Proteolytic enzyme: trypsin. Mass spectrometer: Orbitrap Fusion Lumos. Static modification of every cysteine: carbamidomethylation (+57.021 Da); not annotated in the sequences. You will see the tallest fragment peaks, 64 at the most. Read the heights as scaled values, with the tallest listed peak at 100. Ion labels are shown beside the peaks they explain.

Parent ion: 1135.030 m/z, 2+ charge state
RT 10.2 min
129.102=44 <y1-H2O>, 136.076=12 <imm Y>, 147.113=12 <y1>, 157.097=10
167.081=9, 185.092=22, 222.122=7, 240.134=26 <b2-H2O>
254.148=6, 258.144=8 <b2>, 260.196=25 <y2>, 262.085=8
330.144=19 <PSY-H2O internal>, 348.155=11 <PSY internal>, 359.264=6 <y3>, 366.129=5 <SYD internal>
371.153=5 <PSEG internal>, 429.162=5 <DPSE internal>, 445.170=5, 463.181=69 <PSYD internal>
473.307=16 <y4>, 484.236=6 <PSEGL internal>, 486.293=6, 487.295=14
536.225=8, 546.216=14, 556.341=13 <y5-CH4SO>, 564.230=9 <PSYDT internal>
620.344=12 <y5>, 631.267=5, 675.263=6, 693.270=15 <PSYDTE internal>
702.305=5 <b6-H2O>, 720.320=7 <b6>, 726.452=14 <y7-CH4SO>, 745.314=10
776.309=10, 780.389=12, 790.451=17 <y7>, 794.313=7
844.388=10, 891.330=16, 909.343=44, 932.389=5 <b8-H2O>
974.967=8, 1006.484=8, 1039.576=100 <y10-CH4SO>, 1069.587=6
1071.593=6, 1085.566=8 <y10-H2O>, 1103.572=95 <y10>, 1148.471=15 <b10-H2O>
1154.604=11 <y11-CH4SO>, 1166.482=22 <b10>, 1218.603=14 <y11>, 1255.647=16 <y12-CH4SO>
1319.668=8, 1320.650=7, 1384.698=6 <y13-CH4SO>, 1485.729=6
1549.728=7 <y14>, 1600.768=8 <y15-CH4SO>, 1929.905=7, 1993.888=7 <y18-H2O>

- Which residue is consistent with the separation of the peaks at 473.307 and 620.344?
  gap=147.037; residue=methionine (M) with oxidation; residue mass=147.035

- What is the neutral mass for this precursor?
  2268.045 Da. Working: subtract the proton mass 1.00728 from the m/z, then multiply by 2.

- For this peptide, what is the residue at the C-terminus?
  Lysine, K.

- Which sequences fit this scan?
  EKPSYDTETDPSEGLM(+15.99)NVLK 99%